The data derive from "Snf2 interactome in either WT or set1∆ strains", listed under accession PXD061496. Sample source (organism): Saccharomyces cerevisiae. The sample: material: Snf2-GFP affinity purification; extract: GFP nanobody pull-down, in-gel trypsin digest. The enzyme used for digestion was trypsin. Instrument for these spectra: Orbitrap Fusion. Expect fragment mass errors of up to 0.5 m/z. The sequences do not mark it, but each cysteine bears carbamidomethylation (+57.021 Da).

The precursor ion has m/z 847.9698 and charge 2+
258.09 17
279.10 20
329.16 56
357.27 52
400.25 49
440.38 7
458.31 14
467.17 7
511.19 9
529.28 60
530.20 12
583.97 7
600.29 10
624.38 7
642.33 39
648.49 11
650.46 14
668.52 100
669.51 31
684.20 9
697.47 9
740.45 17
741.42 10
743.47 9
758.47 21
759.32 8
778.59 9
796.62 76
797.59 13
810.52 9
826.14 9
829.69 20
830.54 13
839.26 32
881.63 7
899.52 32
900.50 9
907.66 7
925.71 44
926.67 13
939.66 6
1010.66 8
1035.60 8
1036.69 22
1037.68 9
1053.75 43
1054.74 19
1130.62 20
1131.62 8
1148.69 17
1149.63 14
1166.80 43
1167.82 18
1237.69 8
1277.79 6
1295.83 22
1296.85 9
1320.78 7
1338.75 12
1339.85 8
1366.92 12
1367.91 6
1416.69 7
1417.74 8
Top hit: [Formyl]-TQAAELQEKPLTPLK
Confidence: 85%
Other candidates: nothing close
Modifications: formylation on the N-terminus
Elemental formula: C75H127N19O25
Calculated mass: 1693.9251 Da
Precursor mass error: -0.0 ppm
Explained intensity: 83%
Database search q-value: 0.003
Protein match: Transcription regulatory protein SNF6 (SNF6, P18888)
Protein positions: 154-168
Neutral mass: 1693.925 Da
Marked peaks:
258.09 17 b2
279.10 20 ?
329.16 56 b3
357.27 52 y3
400.25 49 b4
440.38 7 y4-H2O
458.31 14 y4
467.17 7 ?
511.19 9 b5-H2O
529.28 60 b5
530.20 12 b5+i
583.97 7 y10(2+)
600.29 10 ?
624.38 7 b6-H2O
642.33 39 b6
648.49 11 y11(2+)
650.46 14 y6-H2O
668.52 100 y6
669.51 31 y6+i
684.20 9 y12(2+)
697.47 9 ?
740.45 17 ?
741.42 10 ?
743.47 9 ?
758.47 21 ?
759.32 8 ?
778.59 9 y7-H2O
796.62 76 y7
797.59 13 y7+i
810.52 9 ?
826.14 9 ?
829.69 20 ?
830.54 13 ?
839.26 32 precursor-H2O(2+)
881.63 7 b8-H2O
899.52 32 b8
900.50 9 b8+i
907.66 7 y8-H2O
925.71 44 y8
926.67 13 y8+i
939.66 6 ?
1010.66 8 ?
1035.60 8 y9-H2O
1036.69 22 y9-NH3
1037.68 9 y9-NH3+i
1053.75 43 y9
1054.74 19 y9+i
1130.62 20 ?
1131.62 8 ?
1148.69 17 y10-H2O
1149.63 14 y10-H2O+i
1166.80 43 y10
1167.82 18 y10+i
1237.69 8 b11
1277.79 6 y11-H2O
1295.83 22 y11
1296.85 9 y11+i
1320.78 7 b12-H2O
1338.75 12 b12
1339.85 8 b12+i
1366.92 12 y12
1367.91 6 y12+i
1416.69 7 ?
1417.74 8 b13-H2O